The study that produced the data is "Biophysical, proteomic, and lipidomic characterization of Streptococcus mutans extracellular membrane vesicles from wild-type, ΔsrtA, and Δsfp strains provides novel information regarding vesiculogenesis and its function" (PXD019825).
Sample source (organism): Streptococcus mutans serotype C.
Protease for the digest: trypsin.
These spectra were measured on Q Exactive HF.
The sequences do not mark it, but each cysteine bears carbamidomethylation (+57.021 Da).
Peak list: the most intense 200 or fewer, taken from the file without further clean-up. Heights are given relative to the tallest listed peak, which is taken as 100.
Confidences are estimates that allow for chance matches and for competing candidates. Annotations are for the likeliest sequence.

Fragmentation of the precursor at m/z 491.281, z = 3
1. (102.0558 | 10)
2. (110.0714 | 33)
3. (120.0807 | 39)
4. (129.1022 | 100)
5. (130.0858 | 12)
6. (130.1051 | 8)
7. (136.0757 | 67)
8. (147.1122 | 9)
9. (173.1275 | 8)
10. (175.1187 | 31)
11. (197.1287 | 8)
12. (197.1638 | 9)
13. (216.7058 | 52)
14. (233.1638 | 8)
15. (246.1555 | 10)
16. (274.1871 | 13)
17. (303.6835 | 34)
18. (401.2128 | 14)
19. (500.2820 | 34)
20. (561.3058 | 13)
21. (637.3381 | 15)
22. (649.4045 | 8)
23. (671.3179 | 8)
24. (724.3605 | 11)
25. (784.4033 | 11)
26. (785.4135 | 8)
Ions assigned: [(120.0807, "imm. F"), (129.1022, "y1-18"), (130.0858, "y1-17"), (130.1051, "y1-18 isotope"), (136.0757, "imm. Y"), (147.1122, "y1"), (561.3058, "y5"), (649.4045, "b5"), (724.3605, "y6")]
Rank 1: KFLIFVYGDNKK
Match confidence: fairly confident, 90%
Lower-ranked matches: none found
PTMs: none; Molecular formula: C72H110N16O17; Bonds covered: 4 of 11; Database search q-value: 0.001; Source protein: DUF2207 domain-containing protein (IGS65_006605, A0AAX1K1E8); Protein positions: 367-378; Taxon: Streptococcus mutans; Observed mass: 1470.821 Da